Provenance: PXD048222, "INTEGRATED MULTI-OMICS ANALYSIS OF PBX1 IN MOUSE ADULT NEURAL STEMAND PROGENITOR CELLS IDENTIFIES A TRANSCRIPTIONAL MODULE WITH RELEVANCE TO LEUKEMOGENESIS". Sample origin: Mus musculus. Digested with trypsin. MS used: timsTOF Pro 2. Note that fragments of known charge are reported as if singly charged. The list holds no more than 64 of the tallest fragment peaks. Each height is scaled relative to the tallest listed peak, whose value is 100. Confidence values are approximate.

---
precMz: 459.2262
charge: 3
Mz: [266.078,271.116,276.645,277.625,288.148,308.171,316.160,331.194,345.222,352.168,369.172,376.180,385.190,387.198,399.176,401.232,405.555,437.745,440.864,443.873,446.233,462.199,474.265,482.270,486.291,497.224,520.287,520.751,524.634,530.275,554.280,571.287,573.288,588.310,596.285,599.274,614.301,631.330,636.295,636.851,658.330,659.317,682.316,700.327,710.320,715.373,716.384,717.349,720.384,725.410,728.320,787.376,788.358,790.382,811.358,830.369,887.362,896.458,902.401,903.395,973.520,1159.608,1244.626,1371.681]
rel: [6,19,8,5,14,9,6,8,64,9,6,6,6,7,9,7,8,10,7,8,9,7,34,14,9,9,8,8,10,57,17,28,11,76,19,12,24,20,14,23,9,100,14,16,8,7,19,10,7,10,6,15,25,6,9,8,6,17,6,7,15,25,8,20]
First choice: MRLEEENEGLR
Estimated confidence: 99%
PTMs: none | Formula: C55H94N18O21S | Source protein: Microtubule cross-linking factor 2 (Mtcl2, E1U8D0) | Protein positions: 323-333 | Taxon: Mus musculus | Observed mass: 1374.657 Da
Fragment assignments: 288.148 (b2), 345.222 (y3), 401.232 (b3), 474.265 (y4), 530.275 (b4), 571.287 (y5-NH3), 588.310 (y5), 614.301 (y10-NH3^2), 659.317 (b5), 700.327 (y6-NH3), 717.349 (y6), 788.358 (b6), 902.401 (b7), 1244.626 (y10)